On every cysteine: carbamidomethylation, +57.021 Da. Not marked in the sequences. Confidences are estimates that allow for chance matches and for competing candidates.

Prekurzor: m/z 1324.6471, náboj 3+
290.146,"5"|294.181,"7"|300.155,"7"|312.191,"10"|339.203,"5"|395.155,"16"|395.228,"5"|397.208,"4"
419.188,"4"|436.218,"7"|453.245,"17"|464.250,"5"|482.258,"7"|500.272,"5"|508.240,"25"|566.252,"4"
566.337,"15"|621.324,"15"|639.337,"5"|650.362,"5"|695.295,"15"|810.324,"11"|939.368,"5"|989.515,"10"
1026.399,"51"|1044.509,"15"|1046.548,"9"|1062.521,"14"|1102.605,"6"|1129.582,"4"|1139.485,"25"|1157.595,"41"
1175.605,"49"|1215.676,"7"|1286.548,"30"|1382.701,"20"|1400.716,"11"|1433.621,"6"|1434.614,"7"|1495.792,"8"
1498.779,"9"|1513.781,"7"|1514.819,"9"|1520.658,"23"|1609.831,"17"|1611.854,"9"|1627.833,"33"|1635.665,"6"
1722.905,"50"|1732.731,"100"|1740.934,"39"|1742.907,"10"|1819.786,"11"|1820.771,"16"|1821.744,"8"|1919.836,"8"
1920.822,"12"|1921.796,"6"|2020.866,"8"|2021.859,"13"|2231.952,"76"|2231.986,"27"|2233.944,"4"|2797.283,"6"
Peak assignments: 1732.73 -> y14 | 1026.40 -> y8 | 1722.91 -> b17-H2O | 1175.61 -> b11 | 1157.60 -> b11-H2O | 1740.93 -> b17 | 1627.83 -> b16 | 1286.55 -> y10 | 2231.99 -> y19 | 508.24 -> b5-H2O | 1139.49 -> y9 | 1520.66 -> y12 | 1382.70 -> b14-H2O | 453.25 -> int(PGAIN) | 1609.83 -> b16-H2O | 395.16 -> b4-H2O | 621.32 -> b6-H2O | 1044.51 -> b10-H2O | 695.30 -> y5 | 1062.52 -> b10 | 2021.86 -> y17 | 1920.82 -> y16 | 1400.72 -> b14 | 810.32 -> y6 | 1819.79 -> y15 | 312.19 -> int(PIT) | 1495.79 -> b15-H2O | 1513.78 -> b15 | 300.16 -> int(GEL) | 1434.61 -> y11 13C | 294.18 -> int(PIT-H2O) | 1433.62 -> y11 | 2797.28 -> y25 | 1635.67 -> y13 | 500.27 -> int(PITTS) | 339.20 -> int(IPGA) | 939.37 -> y7 | 290.15 -> y2 | 639.34 -> b6 | 419.19 -> y3 | 566.25 -> y4 | 397.21 -> int(PGEL)
Putative peptide: EPGELIQTGHIPGAINIPITTSPDSFFISEDEFEDR, probability 0.99
PTMs: none; Chemical formula: C177H267N43O61; Mass error: +2.1 ppm; Share of listed intensity explained: 76%; Cleavages seen: 23 of 35; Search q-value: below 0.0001; Observed mass: 3970.919 Da; Residues whose order the peaks leave open: E1-I6, Q7-H10, P12-A14, P18-I19, D35-R36

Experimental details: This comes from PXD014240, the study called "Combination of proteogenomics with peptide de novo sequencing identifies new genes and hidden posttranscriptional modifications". The sample was prepared from Sordaria macrospora. Protease for the digest: trypsin.